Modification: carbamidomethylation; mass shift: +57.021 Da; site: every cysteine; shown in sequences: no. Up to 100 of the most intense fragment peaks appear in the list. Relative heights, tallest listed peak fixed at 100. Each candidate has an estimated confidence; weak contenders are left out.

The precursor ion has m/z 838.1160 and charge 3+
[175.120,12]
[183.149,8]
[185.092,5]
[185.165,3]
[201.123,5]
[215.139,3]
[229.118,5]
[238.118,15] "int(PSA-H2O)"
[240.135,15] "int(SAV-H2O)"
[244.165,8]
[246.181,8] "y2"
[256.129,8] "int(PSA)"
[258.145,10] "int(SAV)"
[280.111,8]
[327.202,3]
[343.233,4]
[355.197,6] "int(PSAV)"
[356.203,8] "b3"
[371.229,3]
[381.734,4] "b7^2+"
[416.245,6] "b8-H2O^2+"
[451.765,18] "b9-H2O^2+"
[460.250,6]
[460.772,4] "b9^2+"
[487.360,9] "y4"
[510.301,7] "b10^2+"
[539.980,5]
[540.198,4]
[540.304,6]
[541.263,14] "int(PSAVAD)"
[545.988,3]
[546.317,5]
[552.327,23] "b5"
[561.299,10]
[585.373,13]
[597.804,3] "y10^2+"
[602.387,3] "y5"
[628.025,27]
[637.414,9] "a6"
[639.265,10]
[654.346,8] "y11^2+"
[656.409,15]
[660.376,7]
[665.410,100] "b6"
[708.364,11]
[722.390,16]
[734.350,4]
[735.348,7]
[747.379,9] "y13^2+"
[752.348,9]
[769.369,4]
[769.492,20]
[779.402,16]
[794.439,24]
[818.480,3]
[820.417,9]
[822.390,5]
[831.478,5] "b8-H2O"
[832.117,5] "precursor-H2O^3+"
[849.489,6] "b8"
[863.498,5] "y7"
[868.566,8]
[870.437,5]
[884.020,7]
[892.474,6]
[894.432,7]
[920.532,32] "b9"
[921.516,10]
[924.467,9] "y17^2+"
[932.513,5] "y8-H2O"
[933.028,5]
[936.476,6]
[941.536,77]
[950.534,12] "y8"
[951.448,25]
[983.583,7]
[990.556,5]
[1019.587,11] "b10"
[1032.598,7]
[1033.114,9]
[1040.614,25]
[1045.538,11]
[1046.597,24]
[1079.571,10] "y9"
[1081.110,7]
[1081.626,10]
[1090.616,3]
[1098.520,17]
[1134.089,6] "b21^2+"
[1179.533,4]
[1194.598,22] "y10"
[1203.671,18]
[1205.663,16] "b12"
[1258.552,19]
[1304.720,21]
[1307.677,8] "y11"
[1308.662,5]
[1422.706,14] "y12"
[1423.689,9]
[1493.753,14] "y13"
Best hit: [+43.0058]-GRVPVIPSAVADLDESNFDKIVK
Assignment confidence: 75%

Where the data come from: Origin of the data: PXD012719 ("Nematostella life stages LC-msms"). The sample originates from Nematostella vectensis. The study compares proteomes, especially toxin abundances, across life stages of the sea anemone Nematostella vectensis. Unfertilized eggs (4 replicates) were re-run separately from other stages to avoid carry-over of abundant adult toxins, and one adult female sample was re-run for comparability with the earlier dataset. Enzyme: trypsin. How were the spectra acquired? On Q Exactive, using HCD.